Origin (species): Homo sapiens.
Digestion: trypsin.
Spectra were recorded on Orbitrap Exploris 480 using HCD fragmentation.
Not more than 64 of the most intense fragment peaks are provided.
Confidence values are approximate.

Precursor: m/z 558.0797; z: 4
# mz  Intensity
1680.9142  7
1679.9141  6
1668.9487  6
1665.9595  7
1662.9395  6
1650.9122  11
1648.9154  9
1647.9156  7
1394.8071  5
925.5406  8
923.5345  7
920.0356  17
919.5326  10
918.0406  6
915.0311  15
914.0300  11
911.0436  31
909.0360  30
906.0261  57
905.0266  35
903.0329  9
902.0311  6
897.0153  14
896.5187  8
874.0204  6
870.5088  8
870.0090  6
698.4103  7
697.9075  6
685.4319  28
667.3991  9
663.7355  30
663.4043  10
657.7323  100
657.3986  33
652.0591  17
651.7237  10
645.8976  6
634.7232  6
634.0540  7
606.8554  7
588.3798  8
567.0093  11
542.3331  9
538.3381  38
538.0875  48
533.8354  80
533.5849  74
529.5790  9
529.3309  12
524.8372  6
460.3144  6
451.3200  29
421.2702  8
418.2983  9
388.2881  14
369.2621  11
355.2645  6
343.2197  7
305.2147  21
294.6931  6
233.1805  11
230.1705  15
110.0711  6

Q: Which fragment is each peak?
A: 451.3200 = y1 +K(tmtpro), 588.3798 = y2 +H, 294.6931 = y2²⁺, 685.4319 = y3 +P, 343.2197 = y3²⁺, 421.2702 = y4²⁺ +R, 542.3331 = y6²⁺ +LE, 606.8554 = y7²⁺ +E, 369.2621 = b1²⁺ +(tmtpro)-K(tmtpro), 1394.8071 = y9-H3PO4, 697.9075 = y9-H3PO4²⁺, 460.3144 = b3-H3PO4²⁺, 524.8372 = b4-H3PO4²⁺, 645.8976 = b6-H3PO4²⁺, 533.5849 = precursor-H3PO4⁴⁺, 110.0711 = imm(H), 305.2147 = intact tag, 533.8354 = precursor-H3PO4⁴⁺+i, 698.4103 = y9-H3PO4²⁺+i

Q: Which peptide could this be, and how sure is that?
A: (tmtpro)-K(tmtpro)LS(ph)ELERPHK(tmtpro)
Chance of being right: 99%

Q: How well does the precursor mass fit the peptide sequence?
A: The computed m/z is 558.0789; the error is therefore +1.5 ppm.

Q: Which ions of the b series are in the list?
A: b1.